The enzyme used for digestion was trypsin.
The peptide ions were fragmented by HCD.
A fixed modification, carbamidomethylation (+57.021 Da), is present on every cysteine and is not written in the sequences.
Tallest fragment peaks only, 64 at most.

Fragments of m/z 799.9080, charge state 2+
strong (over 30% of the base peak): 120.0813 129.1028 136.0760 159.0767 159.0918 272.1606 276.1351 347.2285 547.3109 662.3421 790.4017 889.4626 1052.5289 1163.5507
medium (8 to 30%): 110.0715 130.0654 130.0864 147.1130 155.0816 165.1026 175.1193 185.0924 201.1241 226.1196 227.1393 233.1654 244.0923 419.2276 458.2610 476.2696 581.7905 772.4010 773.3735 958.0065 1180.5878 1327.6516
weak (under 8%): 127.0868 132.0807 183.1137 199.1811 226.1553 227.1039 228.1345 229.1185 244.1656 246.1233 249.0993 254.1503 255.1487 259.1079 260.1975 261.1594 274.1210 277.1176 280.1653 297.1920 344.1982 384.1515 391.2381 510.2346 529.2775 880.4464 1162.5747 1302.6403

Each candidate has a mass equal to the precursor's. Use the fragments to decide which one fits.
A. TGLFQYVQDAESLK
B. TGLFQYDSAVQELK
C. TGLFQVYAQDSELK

A. Count of matched b and y ions: 14 for A, 9 for B and 11 for C.

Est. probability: 99%
Peak annotations: 120.0813 [Imm-F]; 129.1028 [y1-18]; 130.0864 [y1-17]; 136.0760 [Imm-Y]; 147.1130 [y1]; 159.0767 [b2]; 183.1137 [internal SL-18]; 201.1241 [internal SL]; 228.1345 [internal VQ]; 233.1654 [internal LF-28]; 244.0923 [internal QD]; 244.1656 [a3]; 254.1503 [b3-18]; 260.1975 [y2]; 261.1594 [internal LF]; 272.1606 [b3]; 276.1351 [internal FQ]; 347.2285 [y3]; 419.2276 [b4]; 458.2610 [y4-18]; 476.2696 [y4]; 529.2775 [b5-18]; 547.3109 [y5]; 581.7905 [y10-18^2+]; 662.3421 [y6]; 773.3735 [y7-17]; 790.4017 [y7]; 889.4626 [y8]; 1052.5289 [y9]; 1162.5747 [y10-18]; 1163.5507 [y10-17]; 1180.5878 [y10]; 1327.6516 [y11]